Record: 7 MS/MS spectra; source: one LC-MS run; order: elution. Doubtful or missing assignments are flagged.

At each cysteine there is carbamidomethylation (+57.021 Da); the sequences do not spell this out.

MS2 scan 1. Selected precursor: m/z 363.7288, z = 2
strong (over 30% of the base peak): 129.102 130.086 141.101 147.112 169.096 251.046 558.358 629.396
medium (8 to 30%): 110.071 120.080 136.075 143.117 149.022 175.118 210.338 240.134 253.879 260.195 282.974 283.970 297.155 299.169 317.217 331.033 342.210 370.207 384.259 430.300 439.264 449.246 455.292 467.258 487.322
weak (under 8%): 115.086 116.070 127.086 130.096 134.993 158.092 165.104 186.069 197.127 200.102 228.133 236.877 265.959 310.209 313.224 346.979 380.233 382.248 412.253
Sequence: PAAGLGIK 99%
Theoretical neutral mass: 725.4436 Da; Intensity explained: 63%; Neutral mass: 725.443 Da
Fragment assignments:
| m/z | ion |
|---|---|
| 129.10 | y1-18 |
| 130.09 | y1-17 |
| 141.10 | a2 |
| 147.11 | y1 |
| 169.10 | b2 |
| 200.10 | int AAG |
| 228.13 | int GLG |
| 240.13 | b3 |
| 260.20 | y2 |
| 297.16 | b4 |
| 299.17 | int AGLG |
| 317.22 | y3 |
| 430.30 | y4 |
| 439.26 | a6 |
| 449.25 | b6-18 |
| 467.26 | b6 |
| 487.32 | y5 |
| 558.36 | y6 |
| 629.40 | y7 |

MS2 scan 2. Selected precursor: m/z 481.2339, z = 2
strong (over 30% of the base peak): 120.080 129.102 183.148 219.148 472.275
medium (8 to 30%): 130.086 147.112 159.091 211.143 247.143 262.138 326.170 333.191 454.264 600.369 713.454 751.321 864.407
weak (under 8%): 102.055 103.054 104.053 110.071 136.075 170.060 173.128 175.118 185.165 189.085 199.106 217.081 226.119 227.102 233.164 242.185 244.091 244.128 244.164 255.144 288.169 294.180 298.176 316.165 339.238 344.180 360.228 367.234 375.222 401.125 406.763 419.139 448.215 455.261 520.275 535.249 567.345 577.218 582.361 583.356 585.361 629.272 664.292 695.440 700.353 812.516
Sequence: PLSESDWK 99%
Theoretical neutral mass: 960.4553 Da; Intensity explained: 33%; Neutral mass: 960.453 Da
Fragment assignments:
| m/z | ion |
|---|---|
| 102.06 | immonium E |
| 129.10 | y1-18 |
| 130.09 | y1-17 |
| 147.11 | y1 |
| 159.09 | immonium W |
| 183.15 | a2 |
| 211.14 | b2 |
| 298.18 | b3 |
| 316.17 | y2-17 |
| 333.19 | y2 |
| 419.14 | int SESD |
| 448.22 | y3 |
| 535.25 | y4 |
| 629.27 | b6 |
| 664.29 | y5 |
| 751.32 | y6 |
| 864.41 | y7 |

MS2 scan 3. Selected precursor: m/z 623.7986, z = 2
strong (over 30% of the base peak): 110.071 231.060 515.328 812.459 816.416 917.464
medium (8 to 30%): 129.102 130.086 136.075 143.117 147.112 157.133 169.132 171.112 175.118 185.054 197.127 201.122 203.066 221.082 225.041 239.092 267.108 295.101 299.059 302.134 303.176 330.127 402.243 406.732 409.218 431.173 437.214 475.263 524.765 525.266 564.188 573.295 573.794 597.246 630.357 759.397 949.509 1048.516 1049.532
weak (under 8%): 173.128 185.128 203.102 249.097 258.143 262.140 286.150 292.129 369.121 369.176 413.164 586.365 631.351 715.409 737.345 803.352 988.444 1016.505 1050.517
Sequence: not identified
Neutral mass: 1245.583 Da

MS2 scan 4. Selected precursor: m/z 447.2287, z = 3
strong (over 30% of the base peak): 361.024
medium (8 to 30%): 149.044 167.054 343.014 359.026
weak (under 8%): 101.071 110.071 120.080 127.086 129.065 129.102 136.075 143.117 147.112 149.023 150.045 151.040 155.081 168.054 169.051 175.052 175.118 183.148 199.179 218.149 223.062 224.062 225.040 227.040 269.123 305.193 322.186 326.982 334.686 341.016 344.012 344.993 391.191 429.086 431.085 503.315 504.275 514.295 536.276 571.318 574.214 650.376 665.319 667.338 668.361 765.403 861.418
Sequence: PGNPIGHYITDR 90%
Theoretical neutral mass: 1338.6680 Da; Intensity explained: 9%; Neutral mass: 1338.664 Da
Fragment assignments:
| m/z | ion |
|---|---|
| 110.07 | immonium H |
| 127.09 | a2 |
| 136.08 | immonium Y |
| 155.08 | b2 |
| 175.12 | y1 |
| 269.12 | b3 |
| 391.19 | y3 |
| 504.28 | y4 |
| 536.28 | b6 |
| 667.34 | y5 |
| 861.42 | y7 |

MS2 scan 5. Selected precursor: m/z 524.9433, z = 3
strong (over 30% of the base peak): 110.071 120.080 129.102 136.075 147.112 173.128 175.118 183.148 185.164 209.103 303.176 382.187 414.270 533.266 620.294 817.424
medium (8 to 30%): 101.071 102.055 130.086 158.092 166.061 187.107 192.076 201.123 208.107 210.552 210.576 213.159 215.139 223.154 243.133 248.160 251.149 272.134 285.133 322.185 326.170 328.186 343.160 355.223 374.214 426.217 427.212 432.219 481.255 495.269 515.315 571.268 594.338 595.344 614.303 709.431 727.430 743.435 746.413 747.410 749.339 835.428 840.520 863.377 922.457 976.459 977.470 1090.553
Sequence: VPFHIINESTEQR at M+3 99%
Theoretical neutral mass: 1568.7947 Da; Intensity explained: 37%; Neutral mass: 1571.808 Da (M+3 peak)
Fragment assignments:
| m/z | ion |
|---|---|
| 101.07 | immonium Q |
| 102.06 | immonium E |
| 110.07 | immonium H |
| 120.08 | immonium F |
| 158.09 | y1-17 |
| 175.12 | y1 |
| 303.18 | y2 |
| 382.19 | int PFH |
| 432.22 | y3 |
| 481.26 | b4 |
| 495.27 | int PFHI |
| 533.27 | y4 |
| 594.34 | b5 |
| 595.34 | b5+i |
| 620.29 | y5 |
| 749.34 | y6 |
| 863.38 | y7 |
| 976.46 | y8 |
| 977.47 | y8+i |

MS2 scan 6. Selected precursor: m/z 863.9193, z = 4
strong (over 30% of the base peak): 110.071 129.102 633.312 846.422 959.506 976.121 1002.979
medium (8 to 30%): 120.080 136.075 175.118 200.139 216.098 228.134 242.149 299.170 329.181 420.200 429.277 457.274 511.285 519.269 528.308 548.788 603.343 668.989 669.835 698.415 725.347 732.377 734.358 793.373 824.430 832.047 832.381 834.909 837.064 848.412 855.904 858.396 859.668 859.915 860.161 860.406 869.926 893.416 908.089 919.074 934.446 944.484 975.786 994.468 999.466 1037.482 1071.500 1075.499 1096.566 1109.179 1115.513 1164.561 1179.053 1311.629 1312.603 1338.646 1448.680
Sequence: unknown
Neutral mass: 3451.648 Da

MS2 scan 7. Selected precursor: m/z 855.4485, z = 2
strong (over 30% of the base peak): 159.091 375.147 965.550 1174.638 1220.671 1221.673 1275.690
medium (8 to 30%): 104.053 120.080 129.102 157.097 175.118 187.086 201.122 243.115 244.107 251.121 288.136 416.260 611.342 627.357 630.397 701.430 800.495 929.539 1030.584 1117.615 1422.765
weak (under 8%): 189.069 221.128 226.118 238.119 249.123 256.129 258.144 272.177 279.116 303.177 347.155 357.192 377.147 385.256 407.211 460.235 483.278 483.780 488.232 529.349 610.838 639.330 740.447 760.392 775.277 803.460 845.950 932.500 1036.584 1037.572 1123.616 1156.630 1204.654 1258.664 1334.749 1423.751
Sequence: MGWLPSAPQLGANPLR at M+2 90%
Theoretical neutral mass: 1706.8926 Da; Intensity explained: 55%; Neutral mass: 1708.882 Da (M+2 peak)
Fragment assignments:
| m/z | ion |
|---|---|
| 104.05 | immonium M |
| 159.09 | immonium W |
| 175.12 | y1 |
| 189.07 | b2 |
| 238.12 | int PSA-18 |
| 256.13 | int PSA |
| 347.16 | a3 |
| 357.19 | int GWL |
| 375.15 | b3 |
| 385.26 | y3 |
| 460.24 | a4 |
| 483.28 | y9^2 |
| 483.78 | y9^2+i |
| 488.23 | b4 |
| 610.84 | y12^2 |
| 611.34 | y12^2+i |
| 627.36 | y6 |
| 740.45 | y7 |
| 965.55 | y9 |
| 1036.58 | y10 |
| 1123.62 | y11 |
| 1220.67 | y12 |
| 1221.67 | y12+i |

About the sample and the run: Protein cleavage by trypsin. Source instrument: Q Exactive HF-X.